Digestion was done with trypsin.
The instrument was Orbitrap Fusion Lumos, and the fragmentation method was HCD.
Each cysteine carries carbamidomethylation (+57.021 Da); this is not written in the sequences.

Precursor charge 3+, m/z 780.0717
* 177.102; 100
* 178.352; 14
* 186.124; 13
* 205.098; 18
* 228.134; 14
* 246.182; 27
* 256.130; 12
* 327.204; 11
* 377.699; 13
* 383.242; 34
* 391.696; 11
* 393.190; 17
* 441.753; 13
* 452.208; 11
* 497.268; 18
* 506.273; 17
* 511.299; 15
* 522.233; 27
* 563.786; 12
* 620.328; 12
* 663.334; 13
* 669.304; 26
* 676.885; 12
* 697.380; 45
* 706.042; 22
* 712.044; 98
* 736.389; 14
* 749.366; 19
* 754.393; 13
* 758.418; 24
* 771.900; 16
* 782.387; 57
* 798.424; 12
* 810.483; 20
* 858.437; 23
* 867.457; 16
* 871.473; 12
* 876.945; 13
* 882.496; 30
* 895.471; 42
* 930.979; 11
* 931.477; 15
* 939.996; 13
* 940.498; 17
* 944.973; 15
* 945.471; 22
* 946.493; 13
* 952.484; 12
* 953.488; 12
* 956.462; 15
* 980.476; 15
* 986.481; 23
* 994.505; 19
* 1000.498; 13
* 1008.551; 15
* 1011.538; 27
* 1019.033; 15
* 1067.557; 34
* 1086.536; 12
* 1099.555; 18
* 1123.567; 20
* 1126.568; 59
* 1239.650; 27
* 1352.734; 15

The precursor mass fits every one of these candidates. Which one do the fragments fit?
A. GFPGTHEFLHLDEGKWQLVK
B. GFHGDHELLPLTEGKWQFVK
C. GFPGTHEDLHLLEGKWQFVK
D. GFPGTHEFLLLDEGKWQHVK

Which one? D, GFPGTHEFLLLDEGKWQHVK. Totals of matched b and y ions: 8 for A, 3 for B, 6 for C and 20 for D.

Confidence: firm
Marked peaks:
246.182 → y2 +VK
383.242 → y3 +H
511.299 → y4 +Q
697.380 → y5 +W
882.496 → y7 +GK
441.753 → y7^2
1011.538 → y8 +E
506.273 → y8^2
1126.568 → y9 +D
563.786 → y9^2
1239.650 → y10 +L
620.328 → y10^2
1352.734 → y11 +L
871.473 → y14^2 +EFL
939.996 → y15^2 +H
1019.033 → y17^2 +GT
1067.557 → y18^2 +P
712.044 → y18^3
205.098 → b2 +GF
986.481 → b9
1099.555 → b10 +L
994.505 → y8-NH3
497.268 → y8-H2O^2
931.477 → y15-NH3^2
177.102 → a2
186.124 → int. GK
256.130 → int. PGT
393.190 → int. PGTH
452.208 → int. WQH
522.233 → int. PGTHE
669.304 → int. PGTHEF
940.498 → y15^2 iso1